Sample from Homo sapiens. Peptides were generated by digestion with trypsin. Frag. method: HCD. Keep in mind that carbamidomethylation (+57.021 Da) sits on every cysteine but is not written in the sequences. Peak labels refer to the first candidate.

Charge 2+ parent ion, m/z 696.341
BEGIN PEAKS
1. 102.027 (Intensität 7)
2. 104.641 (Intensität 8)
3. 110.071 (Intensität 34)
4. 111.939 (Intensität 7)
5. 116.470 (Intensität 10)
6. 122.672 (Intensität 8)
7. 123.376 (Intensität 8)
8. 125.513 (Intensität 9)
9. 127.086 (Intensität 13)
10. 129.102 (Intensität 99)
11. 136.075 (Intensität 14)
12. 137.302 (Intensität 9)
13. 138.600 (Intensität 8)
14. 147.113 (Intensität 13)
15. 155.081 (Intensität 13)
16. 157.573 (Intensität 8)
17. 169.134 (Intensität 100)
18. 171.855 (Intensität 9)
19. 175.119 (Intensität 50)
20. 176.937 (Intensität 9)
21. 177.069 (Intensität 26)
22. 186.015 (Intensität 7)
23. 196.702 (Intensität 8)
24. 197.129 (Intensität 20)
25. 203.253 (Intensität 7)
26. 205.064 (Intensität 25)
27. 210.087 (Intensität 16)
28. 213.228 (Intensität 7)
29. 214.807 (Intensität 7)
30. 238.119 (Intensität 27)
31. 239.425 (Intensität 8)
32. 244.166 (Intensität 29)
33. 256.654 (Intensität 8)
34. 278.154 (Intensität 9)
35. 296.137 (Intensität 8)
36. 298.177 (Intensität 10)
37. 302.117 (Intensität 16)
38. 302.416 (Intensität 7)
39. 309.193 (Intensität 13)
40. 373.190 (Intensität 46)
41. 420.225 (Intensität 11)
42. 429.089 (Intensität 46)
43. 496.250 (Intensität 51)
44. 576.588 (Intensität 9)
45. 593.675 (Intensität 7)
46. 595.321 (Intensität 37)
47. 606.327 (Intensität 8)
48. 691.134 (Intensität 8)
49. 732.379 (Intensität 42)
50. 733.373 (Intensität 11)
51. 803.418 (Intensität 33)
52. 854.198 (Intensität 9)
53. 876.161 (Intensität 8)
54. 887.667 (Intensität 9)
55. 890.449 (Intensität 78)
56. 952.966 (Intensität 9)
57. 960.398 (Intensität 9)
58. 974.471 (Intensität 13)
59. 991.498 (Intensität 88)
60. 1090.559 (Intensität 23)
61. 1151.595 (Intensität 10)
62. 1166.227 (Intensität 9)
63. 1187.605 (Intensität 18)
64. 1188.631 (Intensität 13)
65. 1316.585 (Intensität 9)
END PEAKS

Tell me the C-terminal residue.
The residue is arginine (R).

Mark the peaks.
mz,ion
175.119,y1+
496.250,y4+
595.321,y5+
732.379,y6+
803.418,y7+
890.449,y8+
991.498,y9+
1090.559,y10+
205.064,b2+
302.117,b3+
974.471,y9-NH3+
238.119,b3-CH4SO+
177.069,a2+
127.086,int. GP-CO
155.081,int. GP
169.134,int. PV-CO
197.129,int. PV
296.137,int. SAH
298.177,int. PVT
110.071,Imm-H
136.075,Imm-Y

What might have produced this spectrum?
M(ox)GPVTSAHVGTYR
Assignment confidence: very high, 99%
Could also be: -

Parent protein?
Leukocyte immunoglobulin-like receptor subfamily A member 2 (LILRA2, Q8N149), residues 382 to 394.

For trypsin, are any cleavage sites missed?
No missed sites.

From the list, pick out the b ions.
b2 and b3.